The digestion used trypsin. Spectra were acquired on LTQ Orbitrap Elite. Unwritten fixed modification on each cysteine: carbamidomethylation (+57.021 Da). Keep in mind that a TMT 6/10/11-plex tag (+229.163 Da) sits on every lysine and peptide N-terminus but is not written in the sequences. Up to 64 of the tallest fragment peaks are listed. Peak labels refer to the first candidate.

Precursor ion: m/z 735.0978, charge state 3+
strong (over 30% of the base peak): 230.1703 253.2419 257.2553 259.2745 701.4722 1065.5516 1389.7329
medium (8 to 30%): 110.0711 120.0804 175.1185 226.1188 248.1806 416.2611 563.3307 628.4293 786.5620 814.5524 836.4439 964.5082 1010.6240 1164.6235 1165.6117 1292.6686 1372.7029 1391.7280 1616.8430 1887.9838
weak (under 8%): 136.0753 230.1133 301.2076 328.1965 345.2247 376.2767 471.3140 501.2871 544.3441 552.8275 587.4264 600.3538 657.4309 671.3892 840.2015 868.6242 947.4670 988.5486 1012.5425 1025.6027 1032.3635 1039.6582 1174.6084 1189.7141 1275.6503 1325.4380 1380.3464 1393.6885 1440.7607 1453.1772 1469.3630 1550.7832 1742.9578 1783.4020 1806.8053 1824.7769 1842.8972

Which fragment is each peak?
y_1 +R = 175.12 | y_3 +LG = 345.22 | y_4 +A = 416.26 | y_5 +F = 563.33 | y_7 +CI = 836.44 | y_8 +Q = 964.51 | y_9 +T = 1065.55 | y_10 +V = 1164.62 | y_11 +Q = 1292.67 | y_12 +P = 1389.73 | y_14 +NI = 1616.84 | b_1 +K = 587.43 | b_2 +N = 701.47 | b_3 +I = 814.55 | b_5 +PQ = 1039.66 | y_3-NH3 = 328.20 | y_8-NH3 = 947.47 | y_11-NH3 = 1275.65 | y_12-NH3 = 1372.70 | a_3 = 786.56 | PQ internal = 226.12 | TQ internal = 230.11 | F immonium = 120.08 | cleaved tag = 230.17

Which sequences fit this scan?
KNIPQVTQCIFALGR - high

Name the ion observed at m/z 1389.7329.
m/z: 1389.7329 | Ion: y_12 | Description: the last 12 residues (PQVTQCIFALGR), charge 1+

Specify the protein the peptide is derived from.
Transgelin (MGAL_10B015749, A0A8B6CXE7), residues 96 to 110.